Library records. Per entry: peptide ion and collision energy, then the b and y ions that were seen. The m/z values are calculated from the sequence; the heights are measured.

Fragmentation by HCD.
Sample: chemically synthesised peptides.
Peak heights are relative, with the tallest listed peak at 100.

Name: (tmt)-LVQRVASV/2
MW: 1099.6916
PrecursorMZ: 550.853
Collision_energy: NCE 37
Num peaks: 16
118.086 15 y1
205.118 72 y2
276.155 9 y3
343.254 68 b1
363.745 100 b4^2
375.224 2 y4
413.279 19 b5^2
442.323 84 b2
448.798 38 b6^2
492.314 49 b7^2
531.325 8 y5
570.381 23 b3
659.383 19 y6
726.482 1 b4
758.452 32 y7
896.588 2 b6

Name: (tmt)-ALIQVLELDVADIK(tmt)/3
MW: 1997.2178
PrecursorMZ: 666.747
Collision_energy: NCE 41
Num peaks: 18
301.207 7 b1
376.276 55 y1
414.291 28 b2
489.360 53 y2
527.375 42 b3
604.387 31 y3
655.434 100 b4
675.424 40 y4
754.502 79 b5
774.492 10 y5
867.586 17 b6
889.519 10 y6
996.629 19 b7
1002.603 3 y7
1109.713 2 b8
1131.646 1 y8
1224.740 5 b9
1244.730 1 y9

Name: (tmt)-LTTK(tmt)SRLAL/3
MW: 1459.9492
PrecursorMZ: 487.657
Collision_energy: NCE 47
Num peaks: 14
132.102 50 y1
203.139 30 y2
343.254 85 b1
444.302 52 b2
451.807 100 b4^2
458.811 10 y6^2
472.324 15 y4
495.323 51 b5^2
509.335 8 y7^2
545.350 23 b3
559.356 25 y5
559.858 35 y8^2
573.374 11 b6^2
989.640 6 b5

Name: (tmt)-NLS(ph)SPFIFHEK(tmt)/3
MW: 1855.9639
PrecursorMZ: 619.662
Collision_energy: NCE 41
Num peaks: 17
321.692 67 y3^2
344.213 16 b1
376.276 82 y1
395.226 19 y4^2
451.768 4 y5^2
457.297 14 b2
505.318 100 y2
573.829 3 y7^2
642.377 62 y3
711.328 6 b4
789.446 39 y4
902.530 7 y5
955.449 9 b6
1049.598 2 y6
1068.533 2 b7
1146.651 1 y7
1215.601 1 b8

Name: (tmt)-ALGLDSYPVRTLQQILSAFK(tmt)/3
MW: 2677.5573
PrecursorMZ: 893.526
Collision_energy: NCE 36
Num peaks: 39
301.207 36 b1
376.276 29 y1
414.291 21 b2
471.313 14 b3
523.344 18 y2
584.397 11 b4
594.381 17 y3
651.374 8 b10^2
681.413 36 y4
699.424 63 b5
701.898 2 b11^2
758.440 8 b12^2
767.469 3 y11^2
786.456 12 b6
794.497 32 y5
822.470 9 b13^2
865.530 18 y13^2
886.499 25 b14^2
907.581 13 y6
943.041 18 b15^2
947.062 9 y14^2
949.519 30 b7
990.578 100 y15^2
999.583 19 b16^2
1035.640 10 y7
1043.099 12 b17^2
1048.091 15 y16^2
1078.617 10 b18^2
1104.633 7 y17^2
1133.144 33 y18^2
1145.640 7 b9
1152.152 8 b19^2
1163.699 7 y8
1189.686 29 y19^2
1276.783 5 y9
1301.741 2 b10
1377.830 6 y10
1515.873 1 b12
1643.932 1 b13

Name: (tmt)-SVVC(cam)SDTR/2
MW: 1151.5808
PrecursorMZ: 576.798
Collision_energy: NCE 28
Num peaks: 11
175.119 5 y1
276.167 100 y2
317.202 3 b1
416.271 3 b2
515.339 5 b3
675.370 2 b4
737.325 1 y6
762.402 1 b5
836.393 1 y7
877.429 62 b6
978.476 1 b7

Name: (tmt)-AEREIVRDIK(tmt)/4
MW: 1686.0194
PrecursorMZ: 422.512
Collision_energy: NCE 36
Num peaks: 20
293.679 26 b3^2
301.207 22 b1
358.200 19 b4^2
361.887 15 b7^3
367.899 27 y7^3
376.276 100 y1
380.748 9 y4^2
400.230 67 b8^3
414.742 25 b5^2
419.933 28 y8^3
430.282 37 y5^2
437.924 3 b9^3
462.947 4 y9^3
464.277 18 b6^2
486.824 31 y6^2
489.360 22 y2
551.345 26 y7^2
599.841 5 b8^2
604.387 8 y3
656.383 1 b9^2

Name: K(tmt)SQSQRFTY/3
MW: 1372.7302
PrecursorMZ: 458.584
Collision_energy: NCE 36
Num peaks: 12
182.081 47 y1
223.152 3 b2^2
283.129 12 y2
394.727 4 b5^2
445.297 51 b2
472.777 35 b6^2
573.356 16 b3
586.298 15 y4
596.835 7 b8^2
714.357 29 y5
801.389 100 y6
929.448 5 y7

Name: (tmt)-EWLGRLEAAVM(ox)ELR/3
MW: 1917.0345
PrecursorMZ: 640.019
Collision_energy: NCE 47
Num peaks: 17
175.119 90 y1
288.203 100 y2
359.213 49 b1
417.246 10 y3
436.253 17 b5^2
492.795 3 b6^2
545.292 35 b2
557.316 23 b7^2
592.835 19 b8^2
628.353 33 b9^2
658.376 22 b3
677.888 11 b10^2
715.398 10 b4
871.499 4 b5
872.469 1 b13^2
984.583 3 b6
1255.700 3 b9

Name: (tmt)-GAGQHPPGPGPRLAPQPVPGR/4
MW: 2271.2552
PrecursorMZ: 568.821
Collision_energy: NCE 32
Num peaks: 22
175.119 1 y1
327.190 2 y6^2
329.193 3 y3
340.688 20 b5^2
375.716 2 y7^2
389.214 6 b6^2
415.250 1 b3
466.251 1 b8^2
499.288 6 y15^3
525.314 7 y5
531.639 100 y16^3
543.309 26 b4
577.325 2 y17^3
583.323 4 b16^3
648.697 1 b18^3
653.373 2 y6
671.391 4 y13^2
680.368 30 b5
699.902 8 y14^2
748.428 40 y15^2
750.426 1 y7
796.955 23 y16^2